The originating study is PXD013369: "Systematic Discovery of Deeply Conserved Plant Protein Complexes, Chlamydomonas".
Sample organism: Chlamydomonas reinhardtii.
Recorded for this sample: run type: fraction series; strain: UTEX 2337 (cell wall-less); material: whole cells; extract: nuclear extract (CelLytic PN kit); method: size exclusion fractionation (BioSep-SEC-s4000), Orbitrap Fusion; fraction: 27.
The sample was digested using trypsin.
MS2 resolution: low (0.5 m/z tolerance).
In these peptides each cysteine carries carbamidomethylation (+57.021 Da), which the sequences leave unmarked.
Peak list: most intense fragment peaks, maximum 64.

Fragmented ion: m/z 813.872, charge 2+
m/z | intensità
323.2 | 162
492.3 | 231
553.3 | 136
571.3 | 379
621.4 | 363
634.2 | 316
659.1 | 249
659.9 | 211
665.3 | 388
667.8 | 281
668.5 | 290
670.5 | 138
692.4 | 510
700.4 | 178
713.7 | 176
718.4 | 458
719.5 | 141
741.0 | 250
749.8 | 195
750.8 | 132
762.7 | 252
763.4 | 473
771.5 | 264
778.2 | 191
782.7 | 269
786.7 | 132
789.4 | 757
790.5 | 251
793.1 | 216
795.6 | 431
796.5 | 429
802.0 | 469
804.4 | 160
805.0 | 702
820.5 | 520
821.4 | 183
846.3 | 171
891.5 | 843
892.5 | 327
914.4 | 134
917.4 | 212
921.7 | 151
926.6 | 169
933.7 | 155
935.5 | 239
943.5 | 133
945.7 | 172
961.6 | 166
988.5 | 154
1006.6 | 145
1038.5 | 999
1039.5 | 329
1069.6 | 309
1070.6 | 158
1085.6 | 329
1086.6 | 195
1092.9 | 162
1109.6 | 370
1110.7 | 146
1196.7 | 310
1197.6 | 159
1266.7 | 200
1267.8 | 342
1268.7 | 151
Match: AGTGGSSAFAGAAEETSR
Estimated confidence: very strong, 99%
Other candidates: none
Elemental formula: C65H103N21O28 | Explained intensity: 53% | Cleavages seen: 10 of 17 | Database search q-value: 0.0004 | Species: Chlamydomonas reinhardtii | Observed mass: 1625.729 Da
Matched peaks:
492.3 y4
571.3 b8-H2O
621.4 y5
692.4 y6
718.4 b9-H2O
719.5 b9-H2O isotope
749.8 y16++
763.4 y7
789.4 b10-H2O
790.5 b10-H2O isotope
805.0 precursor-H2O++
820.5 y8
821.4 y8 isotope
891.5 y9
892.5 y9 isotope
917.4 b12-H2O
935.5 b12
988.5 b13-H2O
1006.6 b13
1038.5 y10
1039.5 y10 isotope
1109.6 y11
1110.7 y11 isotope
1196.7 y12
1197.6 y12 isotope
1266.7 y13-NH3